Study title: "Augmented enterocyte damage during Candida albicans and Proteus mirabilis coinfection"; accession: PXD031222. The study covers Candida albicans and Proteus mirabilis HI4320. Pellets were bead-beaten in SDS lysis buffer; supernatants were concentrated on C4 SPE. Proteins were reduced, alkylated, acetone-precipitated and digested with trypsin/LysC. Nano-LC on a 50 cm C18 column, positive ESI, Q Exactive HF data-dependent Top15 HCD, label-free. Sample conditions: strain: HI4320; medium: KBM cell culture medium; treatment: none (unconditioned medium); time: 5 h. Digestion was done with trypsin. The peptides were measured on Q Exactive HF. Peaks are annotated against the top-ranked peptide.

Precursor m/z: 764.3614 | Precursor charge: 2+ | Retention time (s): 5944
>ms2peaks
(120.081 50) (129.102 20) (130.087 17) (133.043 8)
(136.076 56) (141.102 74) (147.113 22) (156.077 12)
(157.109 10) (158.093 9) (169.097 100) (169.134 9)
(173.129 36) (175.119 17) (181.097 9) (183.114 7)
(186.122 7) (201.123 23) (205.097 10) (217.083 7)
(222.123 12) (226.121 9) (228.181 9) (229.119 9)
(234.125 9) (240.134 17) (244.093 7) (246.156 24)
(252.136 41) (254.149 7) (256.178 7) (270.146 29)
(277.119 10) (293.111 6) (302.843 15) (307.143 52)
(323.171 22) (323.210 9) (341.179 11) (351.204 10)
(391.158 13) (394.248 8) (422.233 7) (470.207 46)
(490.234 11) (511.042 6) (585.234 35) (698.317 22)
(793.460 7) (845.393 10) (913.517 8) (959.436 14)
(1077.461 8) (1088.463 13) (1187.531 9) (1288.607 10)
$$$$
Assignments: immonium F = 120.081, y1-H2O = 129.102, y1-NH3 = 130.087, immonium C(cam) = 133.043, immonium Y = 136.076, a2 = 141.102, y1 = 147.113, b2 = 169.097, internal TV-CO = 173.129, internal TV-H2O = 183.114, internal TV = 201.123, b3-H2O = 222.123, internal VE = 229.119, b3 = 240.134, internal EN = 244.093, internal PAT-H2O = 252.136, internal PAT = 270.146, y2 = 307.143, b4-H2O = 323.171, b4 = 341.179, y3 = 470.207, y4 = 585.234, y5 = 698.317, y6 = 845.393, y7 = 959.436, y8 = 1088.463, y9 = 1187.531
Candidate: APATVENFLDYC[Carbamidomethyl]K [firm, 99%]
Chemical formula: C68H102N16O22S | Monoisotopic mass: 1526.7075 Da | Share of listed intensity explained: 73% | Cleavages seen: 11 of 12 | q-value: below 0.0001 | Protein: Peptidyl-prolyl cis-trans isomerase (ppiB, B4F1M7) | Location: 20-32 | Taxon: Proteus mirabilis | Order not shown by the fragments: A1-P2